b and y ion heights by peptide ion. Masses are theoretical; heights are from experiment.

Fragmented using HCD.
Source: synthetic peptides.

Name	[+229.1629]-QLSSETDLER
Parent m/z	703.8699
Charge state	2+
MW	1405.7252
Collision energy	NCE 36
#m/z;intensity;Annotation
1232.621;21;b9
1103.578;13;b8
1049.511;40;y9
990.494;98;b7
936.427;29;y8
875.467;9;b6
849.395;10;y7
774.419;26;b5
762.363;3;y6
645.377;12;b4
633.320;19;y5
558.345;19;b3
532.273;4;y4
471.313;26;b2
417.246;100;y3
358.229;57;b1
304.162;6;y2
175.119;69;y1

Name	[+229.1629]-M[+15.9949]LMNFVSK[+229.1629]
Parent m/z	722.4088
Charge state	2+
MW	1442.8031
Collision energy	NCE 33
#m/z;intensity;Annotation
1067.612;54;y7
981.510;19;b6
954.528;58;y6
882.442;10;b5
823.488;74;y5
735.373;16;b4
709.445;49;y4
621.330;26;b3
562.376;57;y3
490.290;32;b2
463.308;100;y2
377.206;61;b1
376.276;54;y1

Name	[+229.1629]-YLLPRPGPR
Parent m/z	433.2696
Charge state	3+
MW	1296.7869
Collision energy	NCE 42
#m/z;intensity;Annotation
679.400;8;y6
619.402;27;b3
513.819;11;b7^2+
506.318;83;b2
453.288;8;y8^2+
436.781;9;b5^2+
426.246;76;y4
396.746;3;y7^2+
393.234;100;b1
340.204;11;y6^2+
329.193;11;y3
272.172;5;y2
213.627;4;y4^2+
175.119;24;y1

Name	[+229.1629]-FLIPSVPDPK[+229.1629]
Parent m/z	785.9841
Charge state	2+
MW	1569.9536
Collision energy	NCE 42
#m/z;intensity;Annotation
968.561;2;y7
787.492;3;b5
685.408;7;y4
603.407;20;b3
490.323;56;b2
473.328;100;y2
377.239;45;b1
376.276;8;y1

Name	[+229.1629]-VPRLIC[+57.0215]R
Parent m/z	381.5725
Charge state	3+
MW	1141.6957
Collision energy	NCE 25
#m/z;intensity;Annotation
561.318;95;y4
484.799;68;b6^2+
448.234;90;y3
407.739;62;y6^2+
404.784;65;b5^2+
348.242;18;b4^2+
335.150;74;y2
329.239;100;b1
291.700;94;b3^2+
281.163;13;y4^2+
224.620;14;y3^2+
175.119;46;y1

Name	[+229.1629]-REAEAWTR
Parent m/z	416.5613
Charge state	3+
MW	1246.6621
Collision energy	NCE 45
#m/z;intensity;Annotation
786.431;2;b5
715.394;9;b4
662.326;3;y5
586.351;2;b3
533.283;8;y4
515.314;3;b2
462.246;9;y3
393.719;2;b5^2+
358.200;13;b4^2+
293.679;3;b3^2+
276.167;11;y2
258.161;3;b2^2+
193.639;10;b1^2+
175.119;100;y1

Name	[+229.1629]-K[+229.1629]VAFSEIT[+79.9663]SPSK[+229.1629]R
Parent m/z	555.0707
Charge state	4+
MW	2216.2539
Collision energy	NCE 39
#m/z;intensity;Annotation
803.494;5;y5
757.534;5;b3
716.462;6;y4
617.384;16;b7^2+
560.842;100;b6^2+
496.321;25;b5^2+
452.805;25;b4^2+
402.250;31;y5^2+
379.270;47;b3^2+
358.734;20;y4^2+
343.752;29;b2^2+
294.218;37;b1^2+
175.119;53;y1

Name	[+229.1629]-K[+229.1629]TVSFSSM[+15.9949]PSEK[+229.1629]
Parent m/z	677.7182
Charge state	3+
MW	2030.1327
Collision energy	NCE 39
#m/z;intensity;Annotation
1195.709;5;b7
1108.677;5;b6
1021.645;3;b5
874.576;6;b4
787.544;4;b3
689.403;100;y4
671.876;6;b8^2+
598.358;60;b7^2+
592.350;39;y3
587.428;9;b1
554.842;48;b6^2+
511.326;29;b5^2+
505.318;22;y2
437.792;44;b4^2+
418.723;2;y5^2+
394.276;23;b3^2+
376.276;37;y1
345.205;28;y4^2+
344.742;16;b2^2+
294.218;6;b1^2+

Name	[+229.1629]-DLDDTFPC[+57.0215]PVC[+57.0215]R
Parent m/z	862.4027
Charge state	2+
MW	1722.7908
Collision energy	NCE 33
#m/z;intensity;Annotation
1389.656;5;b10
1379.608;8;y11
1266.524;7;y10
1193.535;13;b8
1151.497;27;y9
1036.470;58;y8
1033.504;2;b7
936.451;57;b6
935.423;15;y7
789.383;46;b5
788.354;41;y6
691.301;3;y5
688.335;100;b4
573.308;70;b3
531.271;18;y4
458.281;18;b2
345.197;54;b1
335.150;11;y2
175.119;31;y1

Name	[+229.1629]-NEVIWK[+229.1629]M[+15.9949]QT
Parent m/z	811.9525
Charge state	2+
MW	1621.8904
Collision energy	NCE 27
#m/z;intensity;Annotation
1279.692;7;y8
1228.745;7;b6
1150.649;21;y7
1051.581;29;y6
938.497;43;y5
871.488;29;b5
752.417;100;y4
688.394;39;b7^2+
685.408;71;b4
614.876;61;b6^2+
572.324;64;b3
473.256;50;b2
344.213;18;b1